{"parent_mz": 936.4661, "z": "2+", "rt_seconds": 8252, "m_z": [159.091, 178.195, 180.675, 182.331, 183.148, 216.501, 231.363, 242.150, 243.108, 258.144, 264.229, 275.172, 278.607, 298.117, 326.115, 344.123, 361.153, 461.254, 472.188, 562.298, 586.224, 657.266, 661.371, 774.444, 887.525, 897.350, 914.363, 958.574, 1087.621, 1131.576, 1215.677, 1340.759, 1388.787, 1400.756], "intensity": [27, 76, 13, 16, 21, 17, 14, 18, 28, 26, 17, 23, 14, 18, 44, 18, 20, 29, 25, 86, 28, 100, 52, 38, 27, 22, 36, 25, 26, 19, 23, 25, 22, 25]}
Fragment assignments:
ion	m/z
imm. W	159.091
y2-NH3	258.144
y2	275.172
b3	361.153
y3	461.254
b4	472.188
y4	562.298
b5	586.224
b6	657.266
y5	661.371
y6	774.444
y7	887.525
b8-NH3	897.350
b8	914.363
y8	958.574
y9	1087.621
y10	1215.677
y12	1400.756
Likeliest peptide: C(+57.02)SLQ(-17.03)NAQEALIVTWQK (toss-up)
Neutral mass: 1870.918 Da

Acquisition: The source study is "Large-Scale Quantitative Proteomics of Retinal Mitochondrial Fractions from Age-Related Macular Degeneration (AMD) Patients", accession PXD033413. The sample is from Homo sapiens. Experimental condition: material: retinal pigment epithelium, organelle-enriched fraction; clinical group: early AMD (Minnesota Grading System stage 2). Protease: trypsin. MS instrument: Orbitrap Fusion Lumos.